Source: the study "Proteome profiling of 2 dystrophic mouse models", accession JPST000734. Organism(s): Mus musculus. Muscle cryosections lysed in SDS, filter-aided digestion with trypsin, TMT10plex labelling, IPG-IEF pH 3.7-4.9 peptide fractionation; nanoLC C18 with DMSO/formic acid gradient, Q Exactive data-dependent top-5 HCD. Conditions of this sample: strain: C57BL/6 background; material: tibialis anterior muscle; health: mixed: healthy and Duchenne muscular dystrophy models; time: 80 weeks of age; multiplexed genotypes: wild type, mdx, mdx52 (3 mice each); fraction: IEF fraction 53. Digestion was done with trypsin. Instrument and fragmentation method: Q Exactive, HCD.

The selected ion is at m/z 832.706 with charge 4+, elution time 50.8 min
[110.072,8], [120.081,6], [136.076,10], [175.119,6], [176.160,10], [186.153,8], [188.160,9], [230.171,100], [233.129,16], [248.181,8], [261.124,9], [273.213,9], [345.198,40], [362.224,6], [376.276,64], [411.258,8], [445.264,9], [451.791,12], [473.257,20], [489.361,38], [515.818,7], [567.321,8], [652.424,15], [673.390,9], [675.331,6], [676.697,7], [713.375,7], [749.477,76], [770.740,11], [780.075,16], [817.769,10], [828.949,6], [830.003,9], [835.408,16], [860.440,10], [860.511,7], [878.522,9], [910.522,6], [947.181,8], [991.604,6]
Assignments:
ion	m/z
immonium F	120.081
immonium Y	136.076
tag ion	230.171
PY-CO internal	233.129
PY internal	261.124
b1	345.198
y1	376.276
a2	445.264
b2	473.257
y2	489.361
b5++	567.321
y3	652.424
b3	675.331
b7++	713.375
y4	749.477
y9++	830.003
b9++	835.408
y5-H2O	860.511
y5	878.522
y6	991.604
Putative peptide: [TMT6plex]-DQW[Oxidation]TK[TMT6plex]YEEDK[TMT6plex]FYLEPYLK[TMT6plex]
Probability correct: 75%
Alternatives: -